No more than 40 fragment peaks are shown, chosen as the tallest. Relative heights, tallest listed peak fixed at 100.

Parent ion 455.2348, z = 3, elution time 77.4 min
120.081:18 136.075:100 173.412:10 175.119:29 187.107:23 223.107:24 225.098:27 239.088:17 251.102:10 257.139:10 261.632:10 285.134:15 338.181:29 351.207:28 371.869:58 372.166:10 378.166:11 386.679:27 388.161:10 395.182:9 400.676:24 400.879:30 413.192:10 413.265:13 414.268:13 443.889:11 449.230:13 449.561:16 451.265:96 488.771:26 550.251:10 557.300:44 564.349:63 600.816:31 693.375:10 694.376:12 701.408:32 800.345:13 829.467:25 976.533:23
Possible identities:
#1 YSHFQHLLYR [near certain]
Monoisotopic mass: 1362.6833 Da
Mass error: -0.5 ppm
Share of listed intensity explained: 83%
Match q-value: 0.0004
Organism: Homo sapiens
Neutral mass: 1362.683 Da
What each peak is:
120.081 18 Imm-F
136.075 100 Imm-Y
173.412 10 unknown
175.119 29 y1
187.107 23 unknown
223.107 24 a2
225.098 27 internal SH
239.088 17 unknown
251.102 10 b2
257.139 10 internal HF-CO
261.632 10 unknown
285.134 15 internal HF
338.181 29 y2
351.207 28 y5^2
371.869 58 y8^3
372.166 10 internal SHF
378.166 11 unknown
386.679 27 unknown
388.161 10 b3
395.182 9 unknown
400.676 24 b6^2
400.879 30 y9^3
413.192 10 internal HFQ
413.265 13 unknown
414.268 13 unknown
443.889 11 unknown
449.230 13 precursor-H2O^3
449.561 16 precursor-NH3^3
451.265 96 y3
488.771 26 y7^2
550.251 10 internal HFQH
557.300 44 y8^2
564.349 63 y4
600.816 31 y9^2
693.375 10 unknown
694.376 12 unknown
701.408 32 y5
800.345 13 b6
829.467 25 y6
976.533 23 y7

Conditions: Organism: Homo sapiens. Experimental condition: material: cells; extract: tryptic digest, VVA lectin enrichment (Tn glycopeptides). Digestion was done with trypsin. Spectra were acquired by HCD fragmentation; the instrument was Orbitrap Fusion.